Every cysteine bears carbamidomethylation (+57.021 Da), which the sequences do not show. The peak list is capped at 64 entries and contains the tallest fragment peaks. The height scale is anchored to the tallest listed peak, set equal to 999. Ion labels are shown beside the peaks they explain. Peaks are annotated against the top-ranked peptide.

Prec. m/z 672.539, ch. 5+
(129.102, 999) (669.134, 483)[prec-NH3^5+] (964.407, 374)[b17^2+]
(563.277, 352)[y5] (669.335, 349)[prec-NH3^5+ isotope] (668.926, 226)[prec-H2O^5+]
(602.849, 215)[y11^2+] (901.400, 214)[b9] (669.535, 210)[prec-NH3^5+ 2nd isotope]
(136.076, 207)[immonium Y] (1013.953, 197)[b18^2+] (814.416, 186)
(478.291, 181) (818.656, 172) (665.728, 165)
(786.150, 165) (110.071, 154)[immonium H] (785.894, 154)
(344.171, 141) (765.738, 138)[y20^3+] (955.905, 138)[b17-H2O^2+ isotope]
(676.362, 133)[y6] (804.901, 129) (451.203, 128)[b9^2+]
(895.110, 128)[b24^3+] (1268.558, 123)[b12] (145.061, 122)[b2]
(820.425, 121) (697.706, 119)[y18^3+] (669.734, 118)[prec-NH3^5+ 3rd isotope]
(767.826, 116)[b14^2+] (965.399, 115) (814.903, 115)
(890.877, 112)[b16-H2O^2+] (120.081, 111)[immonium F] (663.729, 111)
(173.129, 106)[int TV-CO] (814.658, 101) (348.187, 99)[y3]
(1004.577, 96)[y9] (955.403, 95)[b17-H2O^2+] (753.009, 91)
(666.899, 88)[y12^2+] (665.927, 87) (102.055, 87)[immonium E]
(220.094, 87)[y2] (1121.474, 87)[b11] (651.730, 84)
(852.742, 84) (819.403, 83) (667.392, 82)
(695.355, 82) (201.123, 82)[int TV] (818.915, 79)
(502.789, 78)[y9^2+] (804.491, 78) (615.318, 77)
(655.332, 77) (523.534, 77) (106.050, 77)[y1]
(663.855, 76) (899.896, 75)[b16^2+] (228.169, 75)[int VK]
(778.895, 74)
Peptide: SGN(deam)GRELGEYGFHEYTEVKTVTVKISQKNS
Certainty: 0.99
PTMs: deamidation on N3
Formula: C146H228N40O51
Monoisotopic mass: 3357.6477 Da
Protein match: Aldehyde dehydrogenase 1A1 (ALDH1A1, P00352)
Residues: 472-501
Precursor neutral mass: 3357.659 Da
Residues the ladder does not order: S1-G2, N3-E9, H13-E14, Y15-T16, T20-V21, T22-K24, S26-Q27

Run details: The biological material was derived from Homo sapiens. Fragmented by HCD.